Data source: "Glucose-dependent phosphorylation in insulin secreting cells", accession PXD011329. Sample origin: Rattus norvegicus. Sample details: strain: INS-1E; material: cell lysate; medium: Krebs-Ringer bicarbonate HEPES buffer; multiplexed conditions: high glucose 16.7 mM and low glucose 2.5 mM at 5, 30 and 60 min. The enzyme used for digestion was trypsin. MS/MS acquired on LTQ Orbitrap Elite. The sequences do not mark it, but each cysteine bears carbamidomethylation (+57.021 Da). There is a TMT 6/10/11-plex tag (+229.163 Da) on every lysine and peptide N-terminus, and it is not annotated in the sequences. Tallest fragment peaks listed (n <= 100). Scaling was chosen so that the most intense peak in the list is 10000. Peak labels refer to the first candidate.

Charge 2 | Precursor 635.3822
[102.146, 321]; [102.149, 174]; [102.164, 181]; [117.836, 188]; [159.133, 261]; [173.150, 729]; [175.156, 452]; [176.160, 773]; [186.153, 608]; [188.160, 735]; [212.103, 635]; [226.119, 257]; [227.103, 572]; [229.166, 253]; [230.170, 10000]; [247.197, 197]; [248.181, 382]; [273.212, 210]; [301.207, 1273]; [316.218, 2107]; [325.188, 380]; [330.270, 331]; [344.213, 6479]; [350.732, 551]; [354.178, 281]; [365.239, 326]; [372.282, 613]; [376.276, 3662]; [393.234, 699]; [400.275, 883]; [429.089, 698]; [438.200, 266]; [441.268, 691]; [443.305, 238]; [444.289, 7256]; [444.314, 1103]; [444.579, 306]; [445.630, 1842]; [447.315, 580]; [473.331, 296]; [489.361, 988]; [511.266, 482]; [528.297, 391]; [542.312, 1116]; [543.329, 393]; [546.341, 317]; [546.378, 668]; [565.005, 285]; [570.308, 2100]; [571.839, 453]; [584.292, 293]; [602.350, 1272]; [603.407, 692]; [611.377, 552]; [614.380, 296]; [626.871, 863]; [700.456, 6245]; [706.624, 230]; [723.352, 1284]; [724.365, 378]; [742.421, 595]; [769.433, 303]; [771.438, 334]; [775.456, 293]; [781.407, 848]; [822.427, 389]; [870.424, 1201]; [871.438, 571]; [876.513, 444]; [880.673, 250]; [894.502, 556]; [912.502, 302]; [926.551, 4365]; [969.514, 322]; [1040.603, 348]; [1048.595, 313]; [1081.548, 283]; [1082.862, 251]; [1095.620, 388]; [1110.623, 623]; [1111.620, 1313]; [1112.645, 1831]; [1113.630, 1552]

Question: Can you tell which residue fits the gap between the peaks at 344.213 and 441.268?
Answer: Gap 97.055: proline (P), residue mass 97.053.

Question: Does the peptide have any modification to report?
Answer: None to report.

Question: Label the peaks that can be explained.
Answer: {"230.170": "whole tag", "316.218": "a1", "325.188": "int. PNI", "344.213": "b1", "350.732": "y4++", "376.276": "y1", "438.200": "int. PEPN", "441.268": "b2", "489.361": "y2", "542.312": "a3", "570.308": "b3", "603.407": "y3", "626.871": "p-NH3++", "700.456": "y4", "781.407": "b5", "926.551": "y6"}

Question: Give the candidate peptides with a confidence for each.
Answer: NPEPNIK (prob. 0.99)

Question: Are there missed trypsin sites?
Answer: There are none.

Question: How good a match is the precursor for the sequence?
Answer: Theoretical m/z 635.3820; mass error +0.3 ppm.

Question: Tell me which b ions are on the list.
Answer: b1, b2, b3 and b5.

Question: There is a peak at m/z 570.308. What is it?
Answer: m/z 570.308: b3, the first 3 residues (NPE), charge 1+.